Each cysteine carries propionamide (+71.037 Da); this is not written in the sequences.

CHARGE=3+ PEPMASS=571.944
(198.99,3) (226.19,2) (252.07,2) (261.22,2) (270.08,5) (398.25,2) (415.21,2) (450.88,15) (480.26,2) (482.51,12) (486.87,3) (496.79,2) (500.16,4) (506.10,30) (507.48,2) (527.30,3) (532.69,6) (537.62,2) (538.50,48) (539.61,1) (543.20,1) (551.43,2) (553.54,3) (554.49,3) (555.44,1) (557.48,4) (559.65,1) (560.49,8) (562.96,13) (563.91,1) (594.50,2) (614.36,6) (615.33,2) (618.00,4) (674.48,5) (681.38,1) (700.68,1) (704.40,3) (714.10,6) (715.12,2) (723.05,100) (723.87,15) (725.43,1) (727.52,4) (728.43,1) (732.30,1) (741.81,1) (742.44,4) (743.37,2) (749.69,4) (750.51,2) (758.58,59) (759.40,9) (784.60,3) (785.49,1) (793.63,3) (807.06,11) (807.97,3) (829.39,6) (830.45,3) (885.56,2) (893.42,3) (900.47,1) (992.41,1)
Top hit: TPAPINQYSQSEHNK
Confidence: very strong
Mods: none
Molecular formula: C73H112N22O26
Monoisotopic mass: 1712.8118 Da
Backbone bonds with an ion: 13 of 14
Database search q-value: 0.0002
Precursor neutral mass: 1712.810 Da
Matched peaks:
y4 527.30
y5 614.36
y6 742.44
y7 829.39
y8(2+) 496.79
y9(2+) 560.49
y10(2+) 618.00
y11(2+) 674.48
y12(2+) 723.05
y12(3+) 482.51
y13(2+) 758.58
y13(3+) 506.10
y14(2+) 807.06
y14(3+) 538.50
b2 198.99
b3 270.08
b8 885.56
b9(2+) 486.87
b13(2+) 727.52
b14(2+) 784.60
b7-18 704.40
y5 M+1 615.33
y6 M+1 743.37
y7 M+1 830.45

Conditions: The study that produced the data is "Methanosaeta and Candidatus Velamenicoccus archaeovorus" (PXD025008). Differential ultracentrifugation (10 000 S and 100 S), protein extraction, SDS-PAGE with 10 slices per lane, in-gel trypsin digestion, C18 ZipTip cleanup, Easy-nLC II nano-HPLC with LTQ Orbitrap Velos MS/MS. The digestion used trypsin. Acquisition details: instrument LTQ Orbitrap Velos, fragmentation CID. Fragment tolerance: 0.5 m/z.